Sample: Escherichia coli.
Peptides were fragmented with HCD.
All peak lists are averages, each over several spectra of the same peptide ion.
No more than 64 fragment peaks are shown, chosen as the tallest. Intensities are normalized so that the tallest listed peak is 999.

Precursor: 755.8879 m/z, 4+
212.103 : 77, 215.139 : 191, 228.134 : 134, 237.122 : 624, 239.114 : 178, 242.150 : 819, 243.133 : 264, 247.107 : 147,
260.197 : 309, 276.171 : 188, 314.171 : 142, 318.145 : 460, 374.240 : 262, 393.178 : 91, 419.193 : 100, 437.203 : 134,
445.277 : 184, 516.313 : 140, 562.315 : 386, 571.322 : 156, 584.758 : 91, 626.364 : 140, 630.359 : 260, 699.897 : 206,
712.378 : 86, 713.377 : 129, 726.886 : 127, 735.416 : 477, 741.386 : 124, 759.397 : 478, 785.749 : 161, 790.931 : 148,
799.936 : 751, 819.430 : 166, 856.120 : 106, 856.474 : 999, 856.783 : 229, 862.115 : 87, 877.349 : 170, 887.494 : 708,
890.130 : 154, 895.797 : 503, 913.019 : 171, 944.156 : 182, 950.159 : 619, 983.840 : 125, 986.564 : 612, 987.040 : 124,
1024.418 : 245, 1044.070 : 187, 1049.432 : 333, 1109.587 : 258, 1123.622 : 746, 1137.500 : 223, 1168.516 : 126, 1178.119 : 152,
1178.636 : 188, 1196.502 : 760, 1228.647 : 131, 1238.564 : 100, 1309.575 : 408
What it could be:
1) ATYTQTHMDFIIEAFKHVKENAANIK | 99%
PTMs: none | Molecular formula: C136H210N36O40S | Calculated monoisotopic mass: 3019.5226 Da | Protein: Tryptophanase (tnaA, P0A853) | Location: 425-450 | Species: Escherichia coli | Order not fixed by the main ion series: I25-K26
Assignments: [(215.139, "int IE-CO"), (228.134, "int NI"), (239.114, "int TH"), (243.133, "int IE"), (260.197, "y2+"), (276.171, "int FK"), (314.171, "int IEA"), (318.145, "b3-H2O+"), (374.240, "y3+"), (393.178, "b7-H2O++"), (419.193, "b4-H2O+"), (437.203, "b4+"), (445.277, "y4+"), (516.313, "y5+"), (562.315, "y10++"), (571.322, "y15+++"), (626.364, "y11++"), (630.359, "y6+"), (699.897, "y12++"), (735.416, "y13++"), (741.386, "y7-H2O+"), (759.397, "y7+"), (785.749, "y20+++"), (790.931, "y14-H2O++"), (799.936, "y14++"), (819.430, "y21+++"), (856.474, "y15++"), (862.115, "y22+++"), (887.494, "y8+"), (895.797, "y23+++"), (913.019, "y16++"), (950.159, "y24+++"), (983.840, "y25+++"), (986.564, "y9+"), (1044.070, "y18++"), (1049.432, "b9+"), (1109.587, "y19++"), (1123.622, "y10+"), (1168.516, "a10+"), (1178.119, "y20++"), (1178.636, "y20++ iso1"), (1196.502, "b10+"), (1228.647, "y21++"), (1309.575, "b11+")]